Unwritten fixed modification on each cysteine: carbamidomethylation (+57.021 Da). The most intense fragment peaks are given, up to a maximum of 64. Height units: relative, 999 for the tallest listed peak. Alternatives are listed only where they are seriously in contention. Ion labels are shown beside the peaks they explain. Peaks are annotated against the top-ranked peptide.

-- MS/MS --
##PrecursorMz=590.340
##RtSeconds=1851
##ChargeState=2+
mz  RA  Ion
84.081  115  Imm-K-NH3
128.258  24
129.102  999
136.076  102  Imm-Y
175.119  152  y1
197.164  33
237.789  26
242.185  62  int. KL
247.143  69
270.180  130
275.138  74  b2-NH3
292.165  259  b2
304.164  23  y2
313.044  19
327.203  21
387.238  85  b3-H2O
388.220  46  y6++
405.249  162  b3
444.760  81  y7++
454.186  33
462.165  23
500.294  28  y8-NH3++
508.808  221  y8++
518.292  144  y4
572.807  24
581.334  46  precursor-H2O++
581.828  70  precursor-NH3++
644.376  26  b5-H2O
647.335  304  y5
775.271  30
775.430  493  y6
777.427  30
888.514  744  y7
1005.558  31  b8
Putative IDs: {"YKLKETLER": "99%"}
Molecular formula: C53H90N14O16; Matched intensity: 69%; Backbone bonds with an ion: 7 of 8; Source protein: Stage IV sporulation protein A (BATR1942_09270, A0ABM5LYL6); Protein positions: 470-478; Neutral mass: 1178.665 Da; Order not fixed by the main ion series: T6-L7

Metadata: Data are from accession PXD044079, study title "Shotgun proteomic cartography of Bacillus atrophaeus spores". Species sampled: Bacillus atrophaeus ATCC 9372. Protease for the digest: trypsin. Analysis was carried out on Q Exactive HF.